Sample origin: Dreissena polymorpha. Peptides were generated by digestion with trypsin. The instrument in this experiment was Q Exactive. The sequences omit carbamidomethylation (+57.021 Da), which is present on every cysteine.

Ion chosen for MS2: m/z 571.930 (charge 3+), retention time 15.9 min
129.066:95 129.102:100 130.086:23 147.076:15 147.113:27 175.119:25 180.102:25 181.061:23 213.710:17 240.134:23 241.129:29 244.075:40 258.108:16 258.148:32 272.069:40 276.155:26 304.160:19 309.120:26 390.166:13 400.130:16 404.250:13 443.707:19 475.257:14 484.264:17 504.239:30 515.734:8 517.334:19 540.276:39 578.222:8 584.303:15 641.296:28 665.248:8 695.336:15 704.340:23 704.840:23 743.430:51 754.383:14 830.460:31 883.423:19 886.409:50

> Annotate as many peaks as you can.
147.113 → y1
276.155 → y2
404.250 → y3
517.334 → y4
743.430 → y6
830.460 → y7
484.264 → y8++
584.303 → y10++
129.102 → y1-H2O
130.086 → y1-NH3
475.257 → y8-H2O++
540.276 → y9-NH3++
704.340 → y12-NH3++
272.069 → b2-H2O
400.130 → b3-H2O
704.840 → y12-NH3++ 13C

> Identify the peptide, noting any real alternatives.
{"ECQEAEHSPELKEK": "high"}

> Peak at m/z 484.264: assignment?
m/z 484.264 corresponds to y8++, i.e. the last 8 residues (HSPELKEK), charge 2+.

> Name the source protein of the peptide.
Tr-type G domain-containing protein (DPMN_107685, A0A9D4K7C8), residues 292 to 305.

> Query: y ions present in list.
y1, y2, y3, y4, y6, y7, y8 and y10.

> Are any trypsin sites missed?
Yes: after K12 (1 in all).